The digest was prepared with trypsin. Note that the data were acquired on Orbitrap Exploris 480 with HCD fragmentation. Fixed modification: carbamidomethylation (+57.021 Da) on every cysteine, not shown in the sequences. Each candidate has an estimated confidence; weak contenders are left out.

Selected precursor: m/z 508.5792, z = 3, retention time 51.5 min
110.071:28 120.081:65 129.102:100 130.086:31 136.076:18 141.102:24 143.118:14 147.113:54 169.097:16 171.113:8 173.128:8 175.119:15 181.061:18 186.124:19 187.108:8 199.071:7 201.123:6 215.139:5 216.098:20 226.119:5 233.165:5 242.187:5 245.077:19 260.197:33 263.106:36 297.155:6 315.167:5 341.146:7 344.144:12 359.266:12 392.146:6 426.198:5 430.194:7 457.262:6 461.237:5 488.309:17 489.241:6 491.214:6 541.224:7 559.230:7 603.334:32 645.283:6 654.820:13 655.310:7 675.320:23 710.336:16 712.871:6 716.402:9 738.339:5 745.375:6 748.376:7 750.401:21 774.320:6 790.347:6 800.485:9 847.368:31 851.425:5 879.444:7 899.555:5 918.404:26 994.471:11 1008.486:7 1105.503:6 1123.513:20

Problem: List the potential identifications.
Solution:
1. SQGKEDEFDEVLK [0.99]

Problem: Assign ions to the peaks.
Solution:
imm F	120.081
y1-H2O	129.102
y1-NH3	130.086
y1	147.113
b2-NH3	199.071
b2	216.098
y2-H2O	242.187
y2	260.197
int. GKE-H2O	297.155
int. GKE	315.167
int. DEV	344.144
y3	359.266
int. DEF	392.146
int. GKED	430.194
y4	488.309
int. FDEV	491.214
y5	603.334
b6	645.283
y11++	654.820
y12-NH3++	710.336
y6	750.401
b7	774.320
y7	879.444
y8	994.471
y9-H2O	1105.503
y9	1123.513

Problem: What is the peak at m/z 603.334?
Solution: m/z 603.334 is due to y5, that is, the last 5 residues (DEVLK), charge 1+.

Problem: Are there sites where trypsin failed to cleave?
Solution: 1, located after K4.

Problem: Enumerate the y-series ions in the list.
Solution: y1, y2, y3, y4, y5, y6, y7, y8, y9 and y11.

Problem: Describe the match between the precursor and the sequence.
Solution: The error is +0.4 ppm, given a calculated m/z of 508.5790.